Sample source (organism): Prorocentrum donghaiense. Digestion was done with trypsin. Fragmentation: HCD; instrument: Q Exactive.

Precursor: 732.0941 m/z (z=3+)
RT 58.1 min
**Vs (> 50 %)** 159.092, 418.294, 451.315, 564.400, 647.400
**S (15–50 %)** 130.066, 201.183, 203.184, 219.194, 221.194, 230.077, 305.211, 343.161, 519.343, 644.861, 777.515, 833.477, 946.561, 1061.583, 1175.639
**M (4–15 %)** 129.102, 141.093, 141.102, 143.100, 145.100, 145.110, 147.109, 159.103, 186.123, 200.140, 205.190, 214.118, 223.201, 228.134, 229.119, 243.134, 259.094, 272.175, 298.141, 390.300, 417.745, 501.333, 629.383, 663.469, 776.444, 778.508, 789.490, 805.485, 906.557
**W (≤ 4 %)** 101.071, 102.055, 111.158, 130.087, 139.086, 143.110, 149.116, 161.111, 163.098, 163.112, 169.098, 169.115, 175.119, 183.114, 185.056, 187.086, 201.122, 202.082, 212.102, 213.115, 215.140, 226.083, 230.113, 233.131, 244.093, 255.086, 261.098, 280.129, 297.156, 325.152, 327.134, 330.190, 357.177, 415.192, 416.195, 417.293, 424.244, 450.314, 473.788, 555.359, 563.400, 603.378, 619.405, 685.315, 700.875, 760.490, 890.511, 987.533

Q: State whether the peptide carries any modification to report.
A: Yes; an iTRAQ 8-plex tag on the N-terminus and an iTRAQ 8-plex tag on K13.

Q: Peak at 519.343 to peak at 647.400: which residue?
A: The distance between the peaks is 128.057, which fits the residue mass of glutamine (Q), 128.059.

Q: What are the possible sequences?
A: (itraq8)-LTQWIDNLENVIK(itraq8) [confident, 99%]

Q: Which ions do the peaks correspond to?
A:
imm. Q 101.071
imm. E 102.055
imm. W 159.092
internal NV-CO 186.123
internal NL-CO 200.140
internal ID-CO 201.122
internal DN-CO 202.082
internal TQ-H2O 212.102
internal NV 214.118
internal LE-CO 215.140
internal EN-H2O 226.083
internal NL 228.134
internal ID 229.119
internal DN 230.077
internal TQ 230.113
internal LE 243.134
internal EN 244.093
cleaved tag 305.211
internal IDN 343.161
internal NLE 357.177
a1 390.300
b1 418.294
y1 451.315
b2-H2O 501.333
b2 519.343
y2 564.400
a3 619.405
b3-H2O 629.383
b3 647.400
y3 663.469
y4-NH3 760.490
y4 777.515
a4 805.485
b4 833.477
y5 906.557
b5 946.561
b6 1061.583
b7 1175.639

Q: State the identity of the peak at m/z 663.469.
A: That peak, m/z 663.469, is y3: the last 3 residues (VIK), charge 1+.

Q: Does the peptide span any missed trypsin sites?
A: There are none.

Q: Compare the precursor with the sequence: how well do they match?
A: The m/z should be 732.0946 in theory, so the error is -0.6 ppm.